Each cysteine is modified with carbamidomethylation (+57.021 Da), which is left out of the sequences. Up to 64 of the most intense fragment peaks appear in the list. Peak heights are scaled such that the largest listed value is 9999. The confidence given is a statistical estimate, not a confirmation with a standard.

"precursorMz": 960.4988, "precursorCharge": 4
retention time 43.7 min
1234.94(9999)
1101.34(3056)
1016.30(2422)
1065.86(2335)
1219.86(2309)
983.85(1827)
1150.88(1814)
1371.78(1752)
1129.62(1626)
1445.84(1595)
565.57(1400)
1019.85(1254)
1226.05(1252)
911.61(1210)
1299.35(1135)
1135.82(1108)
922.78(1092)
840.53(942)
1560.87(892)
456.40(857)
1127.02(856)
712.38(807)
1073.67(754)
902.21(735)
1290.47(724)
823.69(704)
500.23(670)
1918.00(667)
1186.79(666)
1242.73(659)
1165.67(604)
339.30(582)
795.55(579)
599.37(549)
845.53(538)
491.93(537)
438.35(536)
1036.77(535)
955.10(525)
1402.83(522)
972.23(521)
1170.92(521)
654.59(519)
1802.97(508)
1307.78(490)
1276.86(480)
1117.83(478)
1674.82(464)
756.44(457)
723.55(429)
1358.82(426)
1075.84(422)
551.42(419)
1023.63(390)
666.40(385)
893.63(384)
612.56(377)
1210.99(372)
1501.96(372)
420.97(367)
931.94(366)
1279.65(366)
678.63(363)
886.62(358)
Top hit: KQNEVLQAAM[Oxidation]LEPAVAVLDEIDSGLDIDRLQDVSK (0.99)
Chemical formula: C164H276N44O59S; Observed mass: 3837.966 Da; Stretches of unproven order: K1-E4, P13-A14, E20-I21, G24-D26, I27-D28, R29-K35
Labelled peaks: y7 at 845.53; y9 at 1073.67; y12 at 1358.82; y13 at 1445.84; y13++ at 723.55; y14 at 1560.87; y16 at 1802.97; y16++ at 902.21; y17 at 1918.00; y18++ at 1016.30; y19++ at 1065.86; y20++ at 1101.34; y21++ at 1150.88; y23++ at 1234.94; y24++ at 1299.35; b4 at 500.23; b5 at 599.37; b6 at 712.38; b7 at 840.53; b7++ at 420.97; b8 at 911.61; b8++ at 456.40; b9++ at 491.93; b10 at 1129.62; b10++ at 565.57; b11 at 1242.73; b12 at 1371.78; b8-H2O at 893.63

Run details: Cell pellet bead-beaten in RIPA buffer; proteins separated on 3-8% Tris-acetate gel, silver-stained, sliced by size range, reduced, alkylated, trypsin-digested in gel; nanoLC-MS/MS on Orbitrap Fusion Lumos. Sample conditions: run type: fraction series; organism: Candidatus Nanohaloarchaeum antarcticus with Halorubrum lacusprofundi (enrichment co-culture); material: cells (whole cell protein extract); extract: SDS-PAGE gel slice, in-gel trypsin digest; fraction: gel slice 52-95 kDa. Protease: trypsin. MS used: Orbitrap Fusion Lumos. Fragments were measured at unit resolution, so match them within 0.5 m/z.